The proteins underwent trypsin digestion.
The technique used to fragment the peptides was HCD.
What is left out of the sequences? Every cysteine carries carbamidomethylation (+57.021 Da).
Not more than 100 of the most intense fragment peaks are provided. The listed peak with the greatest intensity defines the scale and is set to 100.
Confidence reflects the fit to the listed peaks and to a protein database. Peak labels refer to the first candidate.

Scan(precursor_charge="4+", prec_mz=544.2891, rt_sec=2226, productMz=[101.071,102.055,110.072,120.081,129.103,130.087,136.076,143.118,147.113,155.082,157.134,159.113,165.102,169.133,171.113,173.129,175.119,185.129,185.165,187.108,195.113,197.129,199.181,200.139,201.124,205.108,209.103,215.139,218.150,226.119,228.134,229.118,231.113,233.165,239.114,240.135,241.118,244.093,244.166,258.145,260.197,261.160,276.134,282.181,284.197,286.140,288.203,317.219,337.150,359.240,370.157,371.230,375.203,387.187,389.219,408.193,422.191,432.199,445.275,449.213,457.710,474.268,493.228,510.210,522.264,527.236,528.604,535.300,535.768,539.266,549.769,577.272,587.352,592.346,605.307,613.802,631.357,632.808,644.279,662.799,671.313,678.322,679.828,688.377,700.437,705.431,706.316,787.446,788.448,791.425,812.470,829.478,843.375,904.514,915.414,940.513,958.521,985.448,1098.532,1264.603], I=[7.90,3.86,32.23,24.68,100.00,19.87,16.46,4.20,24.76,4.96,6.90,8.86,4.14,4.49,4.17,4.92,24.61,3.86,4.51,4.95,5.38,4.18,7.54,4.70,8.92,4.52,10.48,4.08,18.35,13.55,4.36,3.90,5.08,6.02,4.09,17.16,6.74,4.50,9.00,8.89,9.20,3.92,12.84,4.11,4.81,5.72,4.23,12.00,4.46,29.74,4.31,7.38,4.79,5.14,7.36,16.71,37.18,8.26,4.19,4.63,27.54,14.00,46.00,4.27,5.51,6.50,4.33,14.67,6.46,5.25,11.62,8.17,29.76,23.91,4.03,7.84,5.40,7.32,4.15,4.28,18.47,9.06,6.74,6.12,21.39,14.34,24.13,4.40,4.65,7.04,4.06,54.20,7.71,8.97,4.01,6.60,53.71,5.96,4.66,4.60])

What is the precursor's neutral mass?
By the relation M = (m/z − 1.00728) × 4, M is 2173.127 Da.

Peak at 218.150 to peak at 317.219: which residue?
Gap 99.069: valine (V), residue mass 99.068.

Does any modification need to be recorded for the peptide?
No, there is none to report.

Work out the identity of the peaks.
  147.113 y1
  218.150 y2
  317.219 y3
  159.113 y3 2+
  445.275 y4
  592.346 y5
  705.431 y6
  449.213 b3
  577.272 b4
  706.316 b5
  843.375 b6
  422.191 b6 2+
  457.710 b7 2+
  985.448 b8
  493.228 b8 2+
  1098.532 b9
  549.769 b9 2+
  613.802 b10 2+
  671.313 b11 2+
  129.103 y1-H2O
  130.087 y1-NH3
  200.139 y2-H2O
  201.124 y2-NH3
  662.799 b11-NH3 2+
  678.322 a5
  375.203 int FQV
  389.219 int LFQ
  101.071 immonium Q
  102.055 immonium E
  110.072 immonium H
  120.081 immonium F
  136.076 immonium Y

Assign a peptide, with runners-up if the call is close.
  RYEQEHAAIQDKLFQVAK | 0.99

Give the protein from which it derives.
MICOS complex subunit MIC25 (CHCHD6, Q9BRQ6, Homo sapiens), residues 89 to 106.

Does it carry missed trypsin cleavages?
The number of missed sites is 2: after R1 and K12.

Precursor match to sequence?
Error in ppm: -0.3 (calculated m/z 544.2893).